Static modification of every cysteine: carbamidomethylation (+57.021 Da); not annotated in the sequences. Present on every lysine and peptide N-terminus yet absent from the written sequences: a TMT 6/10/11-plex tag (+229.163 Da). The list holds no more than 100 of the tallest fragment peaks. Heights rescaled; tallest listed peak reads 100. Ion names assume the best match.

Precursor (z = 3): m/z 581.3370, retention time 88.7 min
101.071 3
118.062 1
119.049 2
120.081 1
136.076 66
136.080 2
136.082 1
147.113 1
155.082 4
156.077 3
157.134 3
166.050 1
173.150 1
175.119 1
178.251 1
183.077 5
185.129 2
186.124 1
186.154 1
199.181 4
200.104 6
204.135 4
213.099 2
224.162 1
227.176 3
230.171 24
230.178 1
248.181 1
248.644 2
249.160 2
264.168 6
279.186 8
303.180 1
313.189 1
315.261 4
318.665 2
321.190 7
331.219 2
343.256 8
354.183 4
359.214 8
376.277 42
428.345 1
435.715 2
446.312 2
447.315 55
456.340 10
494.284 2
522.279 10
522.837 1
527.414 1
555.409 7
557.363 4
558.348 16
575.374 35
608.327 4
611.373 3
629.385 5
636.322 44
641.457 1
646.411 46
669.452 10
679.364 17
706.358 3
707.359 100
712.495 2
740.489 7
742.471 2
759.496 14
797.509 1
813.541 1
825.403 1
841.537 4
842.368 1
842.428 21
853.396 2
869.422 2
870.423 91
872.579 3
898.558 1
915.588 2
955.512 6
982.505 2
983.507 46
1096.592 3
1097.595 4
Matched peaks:
101.071  imm. Q
136.076  imm. Y
157.134  int IA-CO
185.129  int IA
199.181  int LI-CO
200.104  int AQ
224.162  y2++
227.176  int LI
230.171  tag ion
313.189  int IAQ
331.219  a1
359.214  b1
376.277  y1
447.315  y2
494.284  a2
522.279  b2
557.363  y3-H2O
558.348  y3-NH3
575.374  y3
608.327  a3
629.385  y4-NH3
636.322  b3
646.411  y4
679.364  a4
707.359  b4
742.471  y5-NH3
759.496  y5
842.428  a5
853.396  b5-NH3
870.423  b5
872.579  y6
955.512  a6
983.507  b6
1096.592  b7
1097.595  b7 isotope
Peptide call: EYNAYLIAQAK (0.99)
Modified residues: only the fixed ones
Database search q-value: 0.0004
Source protein: Nitrilase/cyanide hydratase and apolipoprotein N-acyltransferase (Dhaf_0304, B8G0V2)
Taxon: Desulfitobacterium hafniense
Order not fixed by the main ion series: none

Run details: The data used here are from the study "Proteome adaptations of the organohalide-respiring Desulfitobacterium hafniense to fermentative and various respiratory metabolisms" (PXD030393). This one is from Desulfitobacterium hafniense DCB-2. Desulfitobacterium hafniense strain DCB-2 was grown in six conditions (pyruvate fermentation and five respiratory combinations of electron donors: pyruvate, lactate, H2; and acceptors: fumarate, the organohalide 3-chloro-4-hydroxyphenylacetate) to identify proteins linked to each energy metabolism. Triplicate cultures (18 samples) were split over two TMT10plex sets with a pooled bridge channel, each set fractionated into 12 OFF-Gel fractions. Sample conditions: strain: DCB-2; material: cells; extract: OFF-Gel peptide fraction; fraction: 06. The protease here was trypsin. Peptides were fragmented with HCD and the spectra were recorded on Orbitrap Fusion Lumos.